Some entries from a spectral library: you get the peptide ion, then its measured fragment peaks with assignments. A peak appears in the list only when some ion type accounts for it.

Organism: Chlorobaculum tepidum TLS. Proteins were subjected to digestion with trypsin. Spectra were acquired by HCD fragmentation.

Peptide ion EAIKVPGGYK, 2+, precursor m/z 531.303
183.076 81 b2-H2O
197.128 71 int(VP)
201.087 293 b2
212.103 77 int(PGG)
242.186 108 int(IK)
367.197 53 y3
375.166 100 int(PGGY)
424.221 53 y4
466.781 77 y9^2
521.272 999 y5
522.297 294 p-H2O^2
523.324 146 b5-H2O
541.335 72 b5
620.340 426 y6
748.436 328 y7
861.519 92 y8
Match confidence: 99%